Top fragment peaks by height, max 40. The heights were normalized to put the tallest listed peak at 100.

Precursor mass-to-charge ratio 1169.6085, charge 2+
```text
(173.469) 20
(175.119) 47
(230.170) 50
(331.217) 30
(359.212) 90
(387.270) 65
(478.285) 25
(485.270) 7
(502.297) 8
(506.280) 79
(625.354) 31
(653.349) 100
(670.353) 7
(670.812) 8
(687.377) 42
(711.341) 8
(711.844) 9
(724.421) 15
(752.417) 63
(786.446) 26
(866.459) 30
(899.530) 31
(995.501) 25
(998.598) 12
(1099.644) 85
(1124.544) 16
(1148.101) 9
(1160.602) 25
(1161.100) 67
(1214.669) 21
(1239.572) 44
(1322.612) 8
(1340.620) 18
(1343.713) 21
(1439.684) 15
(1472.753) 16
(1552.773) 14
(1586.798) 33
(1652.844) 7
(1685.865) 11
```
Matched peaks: 653.349 = b3; 359.212 = b1; 1099.644 = y10; 506.280 = b2; 1161.100 = prec-NH3++; 387.270 = y3; 752.417 = b4; 230.170 = whole tag; 175.119 = y1; 1239.572 = b8; 687.377 = y6; 1586.798 = y14; 899.530 = y8; 625.354 = a3; 866.459 = b5; 331.217 = a1; 786.446 = y7; 1160.602 = prec-H2O++; 995.501 = b6; 478.285 = a2; 1214.669 = y11; 1343.713 = y12; 1340.620 = b9; 1124.544 = b7; 1472.753 = y13; 724.421 = a4; 1439.684 = b10; 1552.773 = b11; 998.598 = y9; 1685.865 = y15; 1322.612 = b9-H2O; 502.297 = y4; 485.270 = y4-NH3; 670.353 = y6-NH3
Leading candidate: (+229.16)-EFFVNEEDTVLVGQDLVR
Chance of being right: 0.99
Monoisotopic mass: 2337.2055 Da; Precursor error: -1.3 ppm; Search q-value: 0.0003; Protein match: dihydrolipoyllysine-residue succinyltransferase (CTHT_0048180, G0SAX9); Location: 96-113; Organism: Chaetomium thermophilum; Order taken from the database: G13-Q14, L16-V17

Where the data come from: Biological source: Thermochaetoides thermophila. Sample conditions: strain: CGMCC 3.17990; material: mycelium; medium: CCM medium; time: 3 days growth; temperature: 30, 50 and 55 °C mixed in one TMT set; fraction: 6. The proteins underwent trypsin digestion. Fragmentation was carried out by HCD, with Q Exactive Plus as the instrument.